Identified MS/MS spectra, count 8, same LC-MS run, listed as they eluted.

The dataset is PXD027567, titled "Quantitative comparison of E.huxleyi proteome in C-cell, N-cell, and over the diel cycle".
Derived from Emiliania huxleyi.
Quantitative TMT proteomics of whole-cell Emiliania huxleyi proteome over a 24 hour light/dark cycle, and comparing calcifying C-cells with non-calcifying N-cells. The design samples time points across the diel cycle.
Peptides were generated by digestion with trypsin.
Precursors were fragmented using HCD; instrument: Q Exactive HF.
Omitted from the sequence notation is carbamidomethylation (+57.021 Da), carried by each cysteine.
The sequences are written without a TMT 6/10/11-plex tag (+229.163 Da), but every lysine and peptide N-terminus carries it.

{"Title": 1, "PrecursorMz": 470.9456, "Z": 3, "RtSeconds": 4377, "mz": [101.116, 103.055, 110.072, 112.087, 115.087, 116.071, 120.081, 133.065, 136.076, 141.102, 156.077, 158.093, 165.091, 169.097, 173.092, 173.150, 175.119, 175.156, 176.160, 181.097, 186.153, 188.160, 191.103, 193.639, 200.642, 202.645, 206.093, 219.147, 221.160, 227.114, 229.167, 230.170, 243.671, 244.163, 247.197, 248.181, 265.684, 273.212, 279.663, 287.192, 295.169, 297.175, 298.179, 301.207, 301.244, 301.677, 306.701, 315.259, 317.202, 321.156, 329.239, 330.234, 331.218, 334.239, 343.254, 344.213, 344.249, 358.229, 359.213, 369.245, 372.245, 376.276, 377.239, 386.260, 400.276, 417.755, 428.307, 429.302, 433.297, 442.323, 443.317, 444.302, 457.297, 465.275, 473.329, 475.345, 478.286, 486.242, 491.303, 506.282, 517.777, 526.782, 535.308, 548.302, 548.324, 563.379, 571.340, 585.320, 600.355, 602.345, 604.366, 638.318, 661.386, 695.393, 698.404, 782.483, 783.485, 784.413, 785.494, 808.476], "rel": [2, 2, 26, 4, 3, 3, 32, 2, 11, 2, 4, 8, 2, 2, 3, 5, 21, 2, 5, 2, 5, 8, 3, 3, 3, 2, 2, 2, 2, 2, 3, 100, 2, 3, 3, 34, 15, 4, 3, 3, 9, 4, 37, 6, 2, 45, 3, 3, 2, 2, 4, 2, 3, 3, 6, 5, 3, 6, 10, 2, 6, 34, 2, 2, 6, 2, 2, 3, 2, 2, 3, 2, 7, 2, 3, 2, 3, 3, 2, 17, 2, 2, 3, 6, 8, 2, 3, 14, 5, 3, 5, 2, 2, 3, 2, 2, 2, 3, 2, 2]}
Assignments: 376.276 -> y1, 491.303 -> y2, 548.324 -> y3, 695.393 -> y4, 808.476 -> y5, 193.639 -> b1^2+, 244.163 -> b2^2+, 602.345 -> b3, 301.677 -> b3^2+, 517.777 -> b7^2+, 585.320 -> b3-17, 698.404 -> b4-17, 112.087 -> immonium R-17, 120.081 -> immonium F, 230.170 -> tag ion
Best match: RTDIFGDK picked at isotope +1 - confident
Molecular formula: C57[13C]8H106N14[15N]2O18
Calculated mass: 1408.8080 Da
Order taken from the database: none

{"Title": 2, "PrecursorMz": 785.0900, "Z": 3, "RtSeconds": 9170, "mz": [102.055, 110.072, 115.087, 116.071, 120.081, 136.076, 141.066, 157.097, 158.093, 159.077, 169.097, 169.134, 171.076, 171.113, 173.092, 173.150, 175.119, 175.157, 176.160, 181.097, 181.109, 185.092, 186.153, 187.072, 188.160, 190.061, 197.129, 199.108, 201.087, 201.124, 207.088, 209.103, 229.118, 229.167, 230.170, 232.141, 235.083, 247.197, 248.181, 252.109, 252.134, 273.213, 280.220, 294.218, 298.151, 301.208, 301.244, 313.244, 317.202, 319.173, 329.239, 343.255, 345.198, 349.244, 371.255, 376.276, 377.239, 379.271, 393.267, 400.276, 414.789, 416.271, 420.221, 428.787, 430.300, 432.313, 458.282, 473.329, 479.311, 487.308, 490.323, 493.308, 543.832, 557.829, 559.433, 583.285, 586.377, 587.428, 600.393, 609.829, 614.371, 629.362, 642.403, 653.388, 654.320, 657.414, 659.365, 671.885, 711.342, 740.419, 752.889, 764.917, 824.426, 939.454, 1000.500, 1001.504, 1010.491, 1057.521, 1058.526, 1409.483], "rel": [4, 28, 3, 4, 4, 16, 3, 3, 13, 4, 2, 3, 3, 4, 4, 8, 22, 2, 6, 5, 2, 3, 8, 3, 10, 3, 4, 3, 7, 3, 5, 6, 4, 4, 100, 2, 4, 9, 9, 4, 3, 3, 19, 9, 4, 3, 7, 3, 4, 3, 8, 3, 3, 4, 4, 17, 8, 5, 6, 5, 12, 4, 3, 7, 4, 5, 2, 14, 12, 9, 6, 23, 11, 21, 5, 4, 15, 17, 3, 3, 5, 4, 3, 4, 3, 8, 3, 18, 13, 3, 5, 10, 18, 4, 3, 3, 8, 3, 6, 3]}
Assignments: 175.119 -> y1, 232.141 -> y2, 319.173 -> y3, 420.221 -> y4, 583.285 -> y5, 654.320 -> y6, 711.342 -> y7, 824.426 -> y8, 939.454 -> y9, 1010.491 -> y10, 587.428 -> b1, 294.218 -> b1^2+, 393.267 -> b3^2+, 428.787 -> b4^2+, 493.308 -> b5^2+, 557.829 -> b6^2+, 614.371 -> b7^2+, 671.885 -> b8^2+, 764.917 -> b10^2+, 158.093 -> y1-17, 559.433 -> a1, 102.055 -> immonium E, 136.076 -> immonium Y, 230.170 -> tag ion
Best match: KPTAEELDADLGAYTSGR picked at isotope +1 - confident
Molecular formula: C96[13C]8H168N24[15N]2O35
Calculated mass: 2351.2374 Da
Order taken from the database: P2-T3

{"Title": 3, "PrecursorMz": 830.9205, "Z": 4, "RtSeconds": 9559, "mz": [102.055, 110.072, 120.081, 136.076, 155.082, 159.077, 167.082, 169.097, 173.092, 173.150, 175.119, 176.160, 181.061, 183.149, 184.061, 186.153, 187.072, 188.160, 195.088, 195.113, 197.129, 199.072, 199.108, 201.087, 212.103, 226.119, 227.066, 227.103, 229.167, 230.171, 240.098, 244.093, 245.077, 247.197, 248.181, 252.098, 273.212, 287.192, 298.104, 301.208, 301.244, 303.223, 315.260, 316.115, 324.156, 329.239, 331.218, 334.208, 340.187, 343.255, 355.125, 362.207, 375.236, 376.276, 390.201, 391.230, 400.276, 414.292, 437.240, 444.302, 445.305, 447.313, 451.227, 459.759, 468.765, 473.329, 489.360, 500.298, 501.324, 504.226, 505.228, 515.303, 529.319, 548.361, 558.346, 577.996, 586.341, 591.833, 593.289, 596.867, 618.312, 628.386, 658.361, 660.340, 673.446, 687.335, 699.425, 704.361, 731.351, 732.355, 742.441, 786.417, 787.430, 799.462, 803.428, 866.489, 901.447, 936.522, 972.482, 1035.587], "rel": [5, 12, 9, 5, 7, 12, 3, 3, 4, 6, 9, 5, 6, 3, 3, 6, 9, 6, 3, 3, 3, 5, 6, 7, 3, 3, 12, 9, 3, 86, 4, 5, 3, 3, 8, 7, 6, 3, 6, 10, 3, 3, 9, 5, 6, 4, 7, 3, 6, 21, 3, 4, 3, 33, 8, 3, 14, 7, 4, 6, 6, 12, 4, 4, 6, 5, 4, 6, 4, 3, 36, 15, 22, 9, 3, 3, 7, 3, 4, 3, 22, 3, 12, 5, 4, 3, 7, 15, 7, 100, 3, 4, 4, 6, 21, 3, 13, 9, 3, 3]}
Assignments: 376.276 -> y1, 447.313 -> y2, 548.361 -> y3, 742.441 -> y5, 799.462 -> y6, 936.522 -> y7, 468.765 -> y7^2+, 1035.587 -> y8, 591.833 -> y9^2+, 866.489 -> y14^2+, 577.996 -> y14^3+, 343.255 -> b1, 400.276 -> b2, 529.319 -> b3, 658.361 -> b4, 786.417 -> b5, 901.447 -> b6, 972.482 -> b7, 334.208 -> y4-18^2+, 391.230 -> y6-18^2+, 459.759 -> y7-18^2+, 315.260 -> a1, 501.324 -> a3, 298.104 -> GEE-18 internal, 316.115 -> GEE internal, 324.156 -> PPE internal, 340.187 -> PEL internal, 437.240 -> PPEL internal, 102.055 -> immonium E, 110.072 -> immonium H, 120.081 -> immonium F, 230.171 -> tag ion
Best match: IGEEQDAEDAEDGPPELLFVHGGHTAK picked at isotope +1 - confident
Molecular formula: C139[13C]8H225N35[15N]2O50
Calculated mass: 3318.6410 Da
Order taken from the database: E8-G13, P14-L18, G23-H24

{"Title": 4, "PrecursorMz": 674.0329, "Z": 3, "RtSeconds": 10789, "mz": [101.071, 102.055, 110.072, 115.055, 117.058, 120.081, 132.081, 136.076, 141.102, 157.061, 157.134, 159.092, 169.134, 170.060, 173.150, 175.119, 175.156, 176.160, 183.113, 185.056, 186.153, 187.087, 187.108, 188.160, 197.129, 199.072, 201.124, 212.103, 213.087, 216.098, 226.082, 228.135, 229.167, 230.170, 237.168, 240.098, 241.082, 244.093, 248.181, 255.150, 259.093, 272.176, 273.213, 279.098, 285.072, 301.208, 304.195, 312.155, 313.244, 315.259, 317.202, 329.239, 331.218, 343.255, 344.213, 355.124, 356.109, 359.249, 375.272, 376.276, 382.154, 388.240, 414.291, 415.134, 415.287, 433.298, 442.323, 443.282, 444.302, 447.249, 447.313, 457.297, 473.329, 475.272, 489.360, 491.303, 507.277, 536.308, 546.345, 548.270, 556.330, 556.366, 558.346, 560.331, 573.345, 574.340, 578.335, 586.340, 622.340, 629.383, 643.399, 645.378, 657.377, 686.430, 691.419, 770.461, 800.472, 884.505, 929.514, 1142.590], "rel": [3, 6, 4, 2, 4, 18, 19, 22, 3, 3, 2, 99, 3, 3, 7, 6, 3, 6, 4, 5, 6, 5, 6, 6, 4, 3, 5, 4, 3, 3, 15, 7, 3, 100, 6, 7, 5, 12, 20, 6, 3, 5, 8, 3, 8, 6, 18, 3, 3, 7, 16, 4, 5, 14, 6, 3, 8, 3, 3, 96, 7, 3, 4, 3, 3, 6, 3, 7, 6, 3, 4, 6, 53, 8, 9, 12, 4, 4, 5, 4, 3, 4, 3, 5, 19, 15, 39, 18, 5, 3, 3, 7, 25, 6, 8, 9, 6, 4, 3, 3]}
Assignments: 376.276 -> y1, 491.303 -> y2, 578.335 -> y3, 691.419 -> y4, 343.255 -> b1, 457.297 -> b2, 586.340 -> b3, 657.377 -> b4, 770.461 -> b5, 884.505 -> b6, 1142.590 -> b8, 359.249 -> y1-17, 315.259 -> a1, 558.346 -> a3, 629.383 -> a4, 102.055 -> immonium E, 159.092 -> immonium W, 230.170 -> tag ion
Best match: LNEAINEEWISDK picked at isotope +1 - confident
Molecular formula: C84[13C]8H145N19[15N]2O29
Calculated mass: 2018.0726 Da
Order taken from the database: none

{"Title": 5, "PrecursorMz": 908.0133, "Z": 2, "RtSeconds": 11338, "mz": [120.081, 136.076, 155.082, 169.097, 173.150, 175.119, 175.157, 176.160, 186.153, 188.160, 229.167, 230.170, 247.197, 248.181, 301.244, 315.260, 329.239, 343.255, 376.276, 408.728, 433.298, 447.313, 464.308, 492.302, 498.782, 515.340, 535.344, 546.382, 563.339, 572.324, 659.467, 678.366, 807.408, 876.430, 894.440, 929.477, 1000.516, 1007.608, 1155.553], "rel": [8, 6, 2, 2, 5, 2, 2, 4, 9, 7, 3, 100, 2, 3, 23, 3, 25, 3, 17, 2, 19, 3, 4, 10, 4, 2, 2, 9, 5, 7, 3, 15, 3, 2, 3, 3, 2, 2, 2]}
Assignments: 376.276 -> y1, 433.298 -> y2, 546.382 -> y3, 659.467 -> y4, 1007.608 -> y7, 329.239 -> b1, 492.302 -> b2, 563.339 -> b3, 678.366 -> b4, 807.408 -> b5, 894.440 -> b6, 1155.553 -> b8, 876.430 -> b6-18, 301.244 -> a1, 464.308 -> a2, 535.344 -> a3, 120.081 -> immonium F, 136.076 -> immonium Y, 230.170 -> tag ion
Best match: VYADESFNLLGK picked at isotope +1 - confident
Molecular formula: C78[13C]8H134N16[15N]2O24
Calculated mass: 1813.0027 Da
Order taken from the database: F7-N8

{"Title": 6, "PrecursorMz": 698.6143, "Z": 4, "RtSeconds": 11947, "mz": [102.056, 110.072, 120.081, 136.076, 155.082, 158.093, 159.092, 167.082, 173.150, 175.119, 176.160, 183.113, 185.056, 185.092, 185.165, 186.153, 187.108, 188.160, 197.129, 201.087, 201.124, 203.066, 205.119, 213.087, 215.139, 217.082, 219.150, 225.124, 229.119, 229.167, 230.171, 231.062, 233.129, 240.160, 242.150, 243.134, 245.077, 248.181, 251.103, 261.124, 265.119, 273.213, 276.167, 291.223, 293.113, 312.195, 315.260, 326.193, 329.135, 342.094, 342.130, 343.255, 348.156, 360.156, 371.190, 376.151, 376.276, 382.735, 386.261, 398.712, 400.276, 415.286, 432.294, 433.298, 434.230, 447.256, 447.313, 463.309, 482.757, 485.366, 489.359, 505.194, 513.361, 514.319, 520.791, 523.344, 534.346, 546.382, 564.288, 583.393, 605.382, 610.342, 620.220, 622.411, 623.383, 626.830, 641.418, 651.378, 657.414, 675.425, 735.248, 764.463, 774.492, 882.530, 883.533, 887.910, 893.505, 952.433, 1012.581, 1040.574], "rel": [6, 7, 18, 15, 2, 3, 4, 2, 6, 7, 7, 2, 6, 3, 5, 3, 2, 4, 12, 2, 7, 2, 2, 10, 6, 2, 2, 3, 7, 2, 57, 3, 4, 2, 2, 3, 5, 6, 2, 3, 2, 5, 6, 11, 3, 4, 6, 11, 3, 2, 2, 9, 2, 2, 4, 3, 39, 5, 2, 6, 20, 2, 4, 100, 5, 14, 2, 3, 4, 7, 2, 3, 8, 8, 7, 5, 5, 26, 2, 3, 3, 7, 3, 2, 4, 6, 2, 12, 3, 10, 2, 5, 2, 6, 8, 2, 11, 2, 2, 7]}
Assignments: 376.276 -> y1, 433.298 -> y2, 546.382 -> y3, 675.425 -> y4, 774.492 -> y5, 343.255 -> b1, 400.276 -> b2, 514.319 -> b3, 651.378 -> b4, 326.193 -> b4^2+, 764.463 -> b5, 382.735 -> b5^2+, 893.505 -> b6, 447.256 -> b6^2+, 1040.574 -> b7, 520.791 -> b7^2+, 626.830 -> b9^2+, 887.910 -> b13^2+, 952.433 -> b14^2+, 415.286 -> y2-18, 657.414 -> y4-18, 315.260 -> a1, 623.383 -> a4, 1012.581 -> a7, 185.092 -> PD-28 internal, 201.124 -> VE-28 internal, 203.066 -> DD-28 internal, 213.087 -> PD internal, 215.139 -> IE-28 internal, 217.082 -> ED-28 internal, 225.124 -> IE-18 internal, 229.119 -> VE internal, 231.062 -> DD internal, 243.134 -> IE internal, 245.077 -> ED internal, 265.119 -> YE-28 internal, 293.113 -> YE internal, 360.156 -> FPD internal, 376.151 -> PDY internal, 505.194 -> PDYE internal, 620.220 -> PDYED internal, 735.248 -> PDYEDD internal, 102.056 -> immonium E, 110.072 -> immonium H, 120.081 -> immonium F, 136.076 -> immonium Y, 230.171 -> tag ion
Best match: IGNHIEFPDYEDDELVEIGK picked at isotope +1 - confident
Molecular formula: C120[13C]8H194N26[15N]2O41
Calculated mass: 2789.4165 Da
Order taken from the database: P8-D9, Y10-D13

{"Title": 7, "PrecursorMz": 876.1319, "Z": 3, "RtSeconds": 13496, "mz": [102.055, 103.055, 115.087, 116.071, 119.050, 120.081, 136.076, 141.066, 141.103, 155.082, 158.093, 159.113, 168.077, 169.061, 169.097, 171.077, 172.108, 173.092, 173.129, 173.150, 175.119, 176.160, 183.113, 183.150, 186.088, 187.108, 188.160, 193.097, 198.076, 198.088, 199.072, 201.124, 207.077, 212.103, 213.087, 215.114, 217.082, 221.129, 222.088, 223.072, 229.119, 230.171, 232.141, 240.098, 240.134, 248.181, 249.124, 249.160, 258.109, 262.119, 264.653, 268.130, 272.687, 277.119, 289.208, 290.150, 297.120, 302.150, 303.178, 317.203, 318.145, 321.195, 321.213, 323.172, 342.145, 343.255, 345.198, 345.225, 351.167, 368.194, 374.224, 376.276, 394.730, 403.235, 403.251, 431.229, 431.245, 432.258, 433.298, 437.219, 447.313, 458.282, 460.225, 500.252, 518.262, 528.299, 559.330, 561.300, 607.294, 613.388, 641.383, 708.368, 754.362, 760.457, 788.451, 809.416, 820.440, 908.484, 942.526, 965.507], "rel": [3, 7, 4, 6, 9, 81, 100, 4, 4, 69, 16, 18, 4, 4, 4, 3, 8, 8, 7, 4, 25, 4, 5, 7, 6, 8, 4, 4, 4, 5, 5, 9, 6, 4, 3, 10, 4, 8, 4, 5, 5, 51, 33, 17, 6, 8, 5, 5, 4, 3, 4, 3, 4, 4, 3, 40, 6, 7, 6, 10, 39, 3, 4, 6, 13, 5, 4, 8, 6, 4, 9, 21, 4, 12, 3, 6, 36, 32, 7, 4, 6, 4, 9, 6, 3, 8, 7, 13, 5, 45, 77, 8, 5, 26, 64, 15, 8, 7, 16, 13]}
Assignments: 175.119 -> y1, 232.141 -> y2, 345.225 -> y3, 432.258 -> y4, 561.300 -> y5, 708.368 -> y6, 809.416 -> y7, 908.484 -> y8, 965.507 -> y9, 317.203 -> b1, 374.224 -> b2, 431.245 -> b3, 528.299 -> b4, 641.383 -> b5, 788.451 -> b6, 942.526 -> b8, 158.093 -> y1-17, 215.114 -> y2-17, 289.208 -> a1, 403.251 -> a3, 613.388 -> a5, 760.457 -> a6, 155.082 -> GP internal, 159.113 -> SV-28 internal, 169.097 -> SV-18 internal, 173.129 -> LS-28 internal, 183.113 -> LS-18 internal, 186.088 -> QG internal, 187.108 -> SV internal, 199.072 -> ES-18 internal, 201.124 -> LS internal, 212.103 -> GGP internal, 217.082 -> ES internal, 221.129 -> TF-28 internal, 229.119 -> VE internal, 240.098 -> EQ-18 internal, 249.124 -> TF internal, 258.109 -> EQ internal, 277.119 -> FE internal, 302.150 -> FPG internal, 318.145 -> PGY internal, 431.229 -> PGYL internal, 518.262 -> PGYLS internal, 102.055 -> immonium E, 120.081 -> immonium F, 136.076 -> immonium Y, 230.171 -> tag ion
Best match: SGGPLFPGYLSVEQGVTFESLGR - confident
Molecular formula: C117[13C]4H185N28[15N]O36
Calculated mass: 2625.3642 Da
Error: +3.7 ppm
Order taken from the database: P7-G8, Y9-Q14

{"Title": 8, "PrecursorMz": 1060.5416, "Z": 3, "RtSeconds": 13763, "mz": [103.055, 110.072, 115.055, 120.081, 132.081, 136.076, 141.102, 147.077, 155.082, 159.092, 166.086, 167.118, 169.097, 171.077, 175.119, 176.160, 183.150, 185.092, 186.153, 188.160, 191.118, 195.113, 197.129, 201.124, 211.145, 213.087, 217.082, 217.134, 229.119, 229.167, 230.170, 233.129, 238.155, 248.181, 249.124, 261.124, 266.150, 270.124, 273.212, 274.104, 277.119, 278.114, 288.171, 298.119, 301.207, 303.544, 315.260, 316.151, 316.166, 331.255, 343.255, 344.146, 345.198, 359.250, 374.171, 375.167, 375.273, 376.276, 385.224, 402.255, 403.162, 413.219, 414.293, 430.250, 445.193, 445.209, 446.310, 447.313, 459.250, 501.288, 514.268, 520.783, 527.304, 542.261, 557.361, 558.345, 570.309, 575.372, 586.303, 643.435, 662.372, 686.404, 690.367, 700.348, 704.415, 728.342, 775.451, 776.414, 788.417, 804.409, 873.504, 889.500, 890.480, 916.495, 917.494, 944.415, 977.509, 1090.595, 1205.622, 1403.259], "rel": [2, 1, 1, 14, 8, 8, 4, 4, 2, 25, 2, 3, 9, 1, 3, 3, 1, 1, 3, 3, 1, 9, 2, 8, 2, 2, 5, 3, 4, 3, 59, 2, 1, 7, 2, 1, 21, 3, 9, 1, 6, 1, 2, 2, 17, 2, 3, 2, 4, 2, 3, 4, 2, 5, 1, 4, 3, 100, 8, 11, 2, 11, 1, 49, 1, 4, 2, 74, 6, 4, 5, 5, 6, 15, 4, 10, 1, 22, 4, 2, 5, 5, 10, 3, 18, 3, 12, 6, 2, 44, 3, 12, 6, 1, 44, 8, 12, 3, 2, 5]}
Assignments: 376.276 -> y1, 447.313 -> y2, 575.372 -> y3, 704.415 -> y4, 775.451 -> y5, 890.480 -> y6, 977.509 -> y7, 1090.595 -> y8, 1205.622 -> y9, 301.207 -> b1, 430.250 -> b2, 527.304 -> b3, 690.367 -> b4, 804.409 -> b5, 917.494 -> b6, 359.250 -> y1-17, 557.361 -> y3-18, 558.345 -> y3-17, 686.404 -> y4-18, 273.212 -> a1, 402.255 -> a2, 662.372 -> a4, 776.414 -> a5, 889.500 -> a6, 141.102 -> PA-28 internal, 167.118 -> PP-28 internal, 169.097 -> PA internal, 183.150 -> LP-28 internal, 195.113 -> PP internal, 201.124 -> LS internal, 211.145 -> LP internal, 217.082 -> TD internal, 229.119 -> DL internal, 233.129 -> PY-28 internal, 249.124 -> FE-28 internal, 261.124 -> PY internal, 266.150 -> PPA internal, 274.104 -> SDA internal, 277.119 -> FE internal, 278.114 -> YN internal, 316.151 -> DLS internal, 316.166 -> PAF internal, 344.146 -> DLD internal, 375.167 -> PYN internal, 403.162 -> WTD internal, 413.219 -> PPAF internal, 445.193 -> TDLD internal, 445.209 -> PAFE internal, 542.261 -> PPAFE internal, 728.342 -> PPAFEW internal, 120.081 -> immonium F, 136.076 -> immonium Y, 159.092 -> immonium W, 230.170 -> tag ion
Best match: AEPYNLPPAFEWTDLDLSDAEQAK picked at isotope +1 - confident
Molecular formula: C139[13C]8H218N30[15N]2O46
Calculated mass: 3177.5912 Da
Order taken from the database: P7-L15